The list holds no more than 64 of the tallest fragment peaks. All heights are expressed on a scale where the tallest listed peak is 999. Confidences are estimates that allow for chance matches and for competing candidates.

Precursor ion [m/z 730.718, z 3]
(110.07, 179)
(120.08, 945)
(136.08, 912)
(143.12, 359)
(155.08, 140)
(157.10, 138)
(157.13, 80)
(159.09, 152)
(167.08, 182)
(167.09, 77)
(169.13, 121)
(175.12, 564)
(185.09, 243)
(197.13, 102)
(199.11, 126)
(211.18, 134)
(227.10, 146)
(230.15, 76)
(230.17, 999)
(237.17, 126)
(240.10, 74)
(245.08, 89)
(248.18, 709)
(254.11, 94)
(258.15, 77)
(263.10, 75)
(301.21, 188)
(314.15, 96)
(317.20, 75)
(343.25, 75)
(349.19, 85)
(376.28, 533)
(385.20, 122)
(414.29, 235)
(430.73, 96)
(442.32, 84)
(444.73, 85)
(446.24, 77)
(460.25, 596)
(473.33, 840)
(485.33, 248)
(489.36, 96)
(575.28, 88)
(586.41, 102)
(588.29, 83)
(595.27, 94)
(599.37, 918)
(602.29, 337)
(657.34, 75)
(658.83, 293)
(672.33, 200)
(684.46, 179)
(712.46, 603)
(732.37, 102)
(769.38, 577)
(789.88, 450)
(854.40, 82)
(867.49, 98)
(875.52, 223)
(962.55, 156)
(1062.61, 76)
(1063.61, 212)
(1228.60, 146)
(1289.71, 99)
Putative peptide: (tmt)-AIANLYSPSFQPPDGLDR, very strong, 99%
PTMs: a TMT 6/10/11-plex tag on the N-terminus
Molecular formula: C96[13C]4H153N24[15N]O30
Theoretical neutral mass: 2189.1320 Da
Matched intensity: 55%
Backbone bonds with an ion: 12 of 17
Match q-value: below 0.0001
Residues the ladder does not order: P8-Q11, G15-D17
Annotation:
(110.07, 179) n/a
(120.08, 945) immonium F
(136.08, 912) immonium Y
(143.12, 359) n/a
(155.08, 140) n/a
(157.10, 138) int. SP-28
(157.13, 80) n/a
(159.09, 152) n/a
(167.08, 182) int. SP-18
(167.09, 77) n/a
(169.13, 121) n/a
(175.12, 564) y1
(185.09, 243) int. SP
(197.13, 102) n/a
(199.11, 126) n/a
(211.18, 134) n/a
(227.10, 146) n/a
(230.15, 76) n/a
(230.17, 999) cleaved tag
(237.17, 126) n/a
(240.10, 74) n/a
(245.08, 89) n/a
(248.18, 709) n/a
(254.11, 94) n/a
(258.15, 77) n/a
(263.10, 75) n/a
(301.21, 188) b1
(314.15, 96) n/a
(317.20, 75) n/a
(343.25, 75) n/a
(349.19, 85) n/a
(376.28, 533) n/a
(385.20, 122) y7^2+
(414.29, 235) b2
(430.73, 96) n/a
(442.32, 84) n/a
(444.73, 85) n/a
(446.24, 77) n/a
(460.25, 596) y4
(473.33, 840) n/a
(485.33, 248) b3
(489.36, 96) n/a
(575.28, 88) y5
(586.41, 102) n/a
(588.29, 83) n/a
(595.27, 94) int. PPDGLD
(599.37, 918) b4
(602.29, 337) n/a
(657.34, 75) n/a
(658.83, 293) n/a
(672.33, 200) y6
(684.46, 179) a5
(712.46, 603) b5
(732.37, 102) n/a
(769.38, 577) y7
(789.88, 450) n/a
(854.40, 82) n/a
(867.49, 98) n/a
(875.52, 223) b6
(962.55, 156) b7
(1062.61, 76) n/a
(1063.61, 212) n/a
(1228.60, 146) y11
(1289.71, 99) n/a

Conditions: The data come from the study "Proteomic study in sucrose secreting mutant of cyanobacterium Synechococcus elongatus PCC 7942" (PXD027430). Derived from Synechococcus elongatus PCC 7942 = FACHB-805. Recorded for this sample: strain: PCC 7942. Cleaved with trypsin. Mass spectrometer: Q Exactive HF.